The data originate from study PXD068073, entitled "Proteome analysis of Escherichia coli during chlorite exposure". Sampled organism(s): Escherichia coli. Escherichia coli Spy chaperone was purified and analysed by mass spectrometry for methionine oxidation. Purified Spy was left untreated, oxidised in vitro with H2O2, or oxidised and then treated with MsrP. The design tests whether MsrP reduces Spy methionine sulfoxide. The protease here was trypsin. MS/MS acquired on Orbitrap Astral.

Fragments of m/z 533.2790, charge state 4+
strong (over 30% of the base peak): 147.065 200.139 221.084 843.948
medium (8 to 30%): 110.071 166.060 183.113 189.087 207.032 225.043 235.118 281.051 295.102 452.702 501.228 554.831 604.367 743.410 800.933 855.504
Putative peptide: NLSESNDYVPRPASRPVTK
Match probability: 0.90
Modifications: none; Calculated mass: 2129.0865 Da; Mass error: +0.2 ppm; Share of listed intensity explained: 31%; Cleavages seen: 5 of 18; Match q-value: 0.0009; From protein: tRNA (guanine-N(7)-)-methyltransferase (trmB, P0A8I6); Position in protein: 200-218
Peak identities: y8 855.504, y10^2 554.831, y11^2 604.367, y13^2 743.410, y15^2 843.948, a2 200.139